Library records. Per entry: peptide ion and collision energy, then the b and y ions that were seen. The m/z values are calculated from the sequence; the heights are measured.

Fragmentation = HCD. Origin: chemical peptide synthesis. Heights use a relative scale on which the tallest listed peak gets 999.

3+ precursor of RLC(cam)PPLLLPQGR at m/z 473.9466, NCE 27
<pre>
175.119: I = 22 (y1)
215.615: I = 21 (b3²⁺)
229.130: I = 222 (y4²⁺)
232.140: I = 16 (y2)
264.142: I = 97 (b4²⁺)
285.672: I = 47 (y5²⁺)
312.668: I = 135 (b5²⁺)
360.199: I = 28 (y3)
369.210: I = 75 (b6²⁺)
425.752: I = 67 (b7²⁺)
430.223: I = 207 (b3)
457.252: I = 999 (y4)
482.294: I = 33 (b8²⁺)
495.808: I = 17 (y9²⁺)
527.276: I = 38 (b4)
570.336: I = 188 (y5)
632.366: I = 7 (y11²⁺)
683.420: I = 177 (y6)
737.413: I = 284 (b6)
796.504: I = 14 (y7)
850.497: I = 337 (b7)
963.581: I = 48 (b8)
</pre>

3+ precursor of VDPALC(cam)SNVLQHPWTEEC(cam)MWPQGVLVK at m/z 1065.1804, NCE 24
<pre>
147.113: I = 60 (y1)
215.103: I = 65 (b2)
312.155: I = 73 (b3)
359.265: I = 59 (y3)
383.193: I = 166 (b4)
496.277: I = 299 (b5)
656.307: I = 115 (b6)
740.466: I = 412 (y7)
857.382: I = 48 (b8)
881.918: I = 39 (y14²⁺)
926.546: I = 120 (y8)
930.445: I = 155 (y15²⁺)
956.451: I = 81 (b9)
998.974: I = 165 (y16²⁺)
1057.586: I = 65 (y9)
1063.003: I = 76 (y17²⁺)
1068.978: I = 36 (b18²⁺)
1119.545: I = 234 (y18²⁺)
1134.498: I = 50 (b19²⁺)
1169.080: I = 91 (y19²⁺)
1217.617: I = 108 (y10)
1226.101: I = 144 (y20²⁺)
1227.537: I = 96 (b20²⁺)
1269.617: I = 401 (y21²⁺)
1334.652: I = 46 (b12)
1346.660: I = 51 (y11)
1349.632: I = 999 (y22²⁺)
1406.174: I = 445 (y23²⁺)
1418.138: I = 64 (b24²⁺)
1441.693: I = 130 (y24²⁺)
1490.219: I = 198 (y25²⁺)
1859.882: I = 49 (y15)
</pre>

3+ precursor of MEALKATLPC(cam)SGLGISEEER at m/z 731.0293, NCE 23
<pre>
175.119: I = 37 (y1)
261.090: I = 138 (b2)
304.162: I = 44 (y2)
332.127: I = 78 (b3)
429.741: I = 10 (b8²⁺)
433.204: I = 37 (y3)
445.212: I = 42 (b4)
466.738: I = 51 (y8²⁺)
478.268: I = 45 (b9²⁺)
495.249: I = 58 (y9²⁺)
538.765: I = 51 (y10²⁺)
558.283: I = 92 (b10²⁺)
562.247: I = 113 (y4)
601.799: I = 37 (b11²⁺)
630.310: I = 191 (b12²⁺)
644.344: I = 17 (b6)
649.279: I = 635 (y5)
667.306: I = 861 (y12²⁺)
686.852: I = 168 (b13²⁺)
715.363: I = 222 (b14²⁺)
723.848: I = 68 (y13²⁺)
745.391: I = 80 (b7)
762.363: I = 240 (y6)
771.905: I = 67 (b15²⁺)
815.421: I = 17 (b16²⁺)
819.384: I = 999 (y7)
858.475: I = 489 (b8)
873.938: I = 48 (y16²⁺)
930.480: I = 36 (y17²⁺)
932.468: I = 101 (y8)
965.999: I = 214 (y18²⁺)
989.490: I = 188 (y9)
1030.520: I = 59 (y19²⁺)
1076.522: I = 187 (y10)
1115.559: I = 66 (b10)
1202.591: I = 16 (b11)
1236.552: I = 40 (y11)
1259.612: I = 103 (b12)
1333.605: I = 37 (y12)
</pre>

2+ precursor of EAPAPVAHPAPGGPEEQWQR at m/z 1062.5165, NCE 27
<pre>
175.119: I = 50 (y1)
369.177: I = 44 (b4)
489.257: I = 27 (y3)
565.298: I = 30 (b6)
617.315: I = 64 (y4)
636.335: I = 105 (b7)
744.853: I = 140 (y13²⁺)
773.394: I = 584 (b8)
780.371: I = 60 (y14²⁺)
870.447: I = 35 (b9)
878.432: I = 373 (y16²⁺)
941.484: I = 195 (b10)
962.477: I = 615 (y18²⁺)
997.995: I = 164 (y19²⁺)
1029.475: I = 29 (y8)
1183.549: I = 281 (y10)
1254.586: I = 61 (y11)
1351.639: I = 999 (y12)
1488.698: I = 154 (y13)
1507.718: I = 32 (b16)
1559.735: I = 42 (y14)
1755.856: I = 30 (y16)
</pre>

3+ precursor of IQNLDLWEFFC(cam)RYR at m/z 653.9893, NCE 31
<pre>
175.119: I = 30 (y1)
242.150: I = 147 (b2)
338.182: I = 13 (y2)
356.193: I = 49 (b3)
401.195: I = 7 (y5²⁺)
474.729: I = 41 (y6²⁺)
539.250: I = 27 (y7²⁺)
584.304: I = 6 (b5)
632.290: I = 86 (y8²⁺)
688.832: I = 265 (y9²⁺)
746.346: I = 226 (y10²⁺)
802.888: I = 150 (y11²⁺)
859.909: I = 999 (y12²⁺)
923.938: I = 226 (y13²⁺)
948.451: I = 9 (y6)
</pre>

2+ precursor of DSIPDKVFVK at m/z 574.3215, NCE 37
<pre>
147.113: I = 490 (y1)
203.066: I = 428 (b2)
246.181: I = 214 (y2)
310.710: I = 11 (y5²⁺)
316.150: I = 27 (b3)
368.224: I = 9 (y6²⁺)
393.250: I = 531 (y3)
416.750: I = 683 (y7²⁺)
473.292: I = 21 (y8²⁺)
492.318: I = 220 (y4)
620.413: I = 253 (y5)
656.325: I = 14 (b6)
735.440: I = 219 (y6)
755.393: I = 85 (b7)
832.493: I = 999 (y7)
902.462: I = 56 (b8)
945.577: I = 25 (y8)
1001.530: I = 9 (b9)
</pre>

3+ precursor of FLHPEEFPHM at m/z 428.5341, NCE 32
<pre>
150.058: I = 130 (y1)
287.117: I = 505 (y2)
384.170: I = 999 (y3)
398.219: I = 366 (b3)
443.692: I = 146 (y7²⁺)
512.221: I = 152 (y8²⁺)
531.238: I = 88 (y4)
660.281: I = 91 (y5)
753.357: I = 158 (b6)
886.376: I = 668 (y7)
</pre>

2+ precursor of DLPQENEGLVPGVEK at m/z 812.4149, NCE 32
<pre>
147.113: I = 28 (y1)
229.118: I = 24 (b2)
276.155: I = 80 (y2)
326.171: I = 6 (b3)
371.229: I = 2 (y7²⁺)
375.224: I = 23 (y3)
432.245: I = 39 (y4)
454.230: I = 8 (b4)
529.298: I = 999 (y5)
583.272: I = 10 (b5)
628.366: I = 107 (y6)
649.833: I = 12 (y12²⁺)
697.315: I = 4 (b6)
698.359: I = 388 (y13²⁺)
754.901: I = 4 (y14²⁺)
798.472: I = 104 (y8)
826.358: I = 7 (b7)
883.379: I = 9 (b8)
927.515: I = 35 (y9)
996.463: I = 9 (b9)
1041.557: I = 69 (y10)
1095.532: I = 9 (b10)
1170.600: I = 98 (y11)
1249.606: I = 5 (b12)
1298.659: I = 16 (y12)
1395.711: I = 21 (y13)
</pre>

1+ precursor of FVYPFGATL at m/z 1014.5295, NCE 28
<pre>
233.150: I = 21 (y2)
247.144: I = 86 (b2)
361.208: I = 11 (y4)
410.207: I = 54 (b3)
507.260: I = 41 (b4)
605.329: I = 999 (y6)
654.329: I = 17 (b5)
711.350: I = 40 (b6)
768.393: I = 343 (y7)
782.387: I = 93 (b7)
867.461: I = 2 (y8)
883.435: I = 31 (b8)
</pre>

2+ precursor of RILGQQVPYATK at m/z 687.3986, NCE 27
<pre>
147.113: I = 227 (y1)
248.160: I = 360 (y2)
319.198: I = 194 (y3)
579.314: I = 503 (y5)
678.382: I = 373 (y6)
696.415: I = 179 (b6)
795.484: I = 999 (b7)
1055.600: I = 299 (b9)
1126.637: I = 395 (b10)
1227.684: I = 299 (b11)
</pre>